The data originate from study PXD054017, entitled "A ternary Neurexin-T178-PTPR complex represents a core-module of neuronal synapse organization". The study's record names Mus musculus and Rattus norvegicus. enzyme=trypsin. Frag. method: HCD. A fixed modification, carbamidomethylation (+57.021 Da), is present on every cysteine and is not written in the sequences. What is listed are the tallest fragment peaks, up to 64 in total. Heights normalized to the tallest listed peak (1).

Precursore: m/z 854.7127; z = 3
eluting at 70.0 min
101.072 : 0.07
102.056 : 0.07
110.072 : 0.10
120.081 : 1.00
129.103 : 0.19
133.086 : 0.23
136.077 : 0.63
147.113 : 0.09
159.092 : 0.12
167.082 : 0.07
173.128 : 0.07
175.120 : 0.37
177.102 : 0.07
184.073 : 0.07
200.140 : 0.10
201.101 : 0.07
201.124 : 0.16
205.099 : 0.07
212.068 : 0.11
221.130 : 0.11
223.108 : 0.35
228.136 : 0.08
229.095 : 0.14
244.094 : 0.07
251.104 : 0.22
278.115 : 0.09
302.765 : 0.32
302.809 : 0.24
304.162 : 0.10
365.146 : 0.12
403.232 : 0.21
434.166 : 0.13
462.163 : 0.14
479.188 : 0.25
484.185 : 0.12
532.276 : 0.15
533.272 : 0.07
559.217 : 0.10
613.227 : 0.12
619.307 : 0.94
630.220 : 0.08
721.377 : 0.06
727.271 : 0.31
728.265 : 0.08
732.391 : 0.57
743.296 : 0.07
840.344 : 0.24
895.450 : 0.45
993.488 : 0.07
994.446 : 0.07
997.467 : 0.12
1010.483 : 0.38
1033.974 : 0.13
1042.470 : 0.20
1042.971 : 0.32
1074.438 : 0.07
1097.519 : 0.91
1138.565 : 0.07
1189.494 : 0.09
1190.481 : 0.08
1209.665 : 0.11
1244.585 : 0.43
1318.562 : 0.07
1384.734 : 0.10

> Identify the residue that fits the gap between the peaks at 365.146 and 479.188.
The two peaks differ by 114.042; this matches asparagine (N), residue mass 114.043.

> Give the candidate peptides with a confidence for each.
SYNNPPCEENLFSDYISEVER
Certainty: 99%

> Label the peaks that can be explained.
| m/z | ion |
|---|---|
| 120.08 | immonium F |
| 619.31 | y5 |
| 1097.52 | y9 |
| 136.08 | immonium Y |
| 732.39 | y6 |
| 895.45 | y7 |
| 1244.59 | y10 |
| 1010.48 | y8 |
| 175.12 | y1 |
| 223.11 | a2 |
| 1042.97 | y17++ isotope |
| 727.27 | int(PPCEEN) |
| 479.19 | b4 |
| 251.10 | b2 |
| 403.23 | y3 |
| 1042.47 | y17++ |
| 201.12 | int(IS) |
| 532.28 | y4 |
| 462.16 | b4-NH3 |
| 229.10 | int(NN) |
| 613.23 | int(PPCEE) |
| 365.15 | b3 |
| 484.19 | int(PPCE) |
| 200.14 | int(NL-CO) |
| 304.16 | y2 |
| 559.22 | b5-NH3 |
| 278.12 | int(YN) |
| 228.14 | int(NL) |
| 630.22 | int(PCEEN) |
| 173.13 | int(IS-CO) |
| 244.09 | int(EN) |
| 102.06 | immonium E |

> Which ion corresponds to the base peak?
The identity of the m/z 120.081 peak is immonium F: the immonium ion of phenylalanine.

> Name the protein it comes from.
Glutamate receptor ionotropic, NMDA 2B (Grin2b, Q01097, Mus musculus), residues 948 to 968 (other genes whose proteins hold it: 1).

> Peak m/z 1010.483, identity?
The peak at m/z 1010.483 is y8: the last 8 residues (DYISEVER), charge 1+.

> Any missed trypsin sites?
No missed cleavages.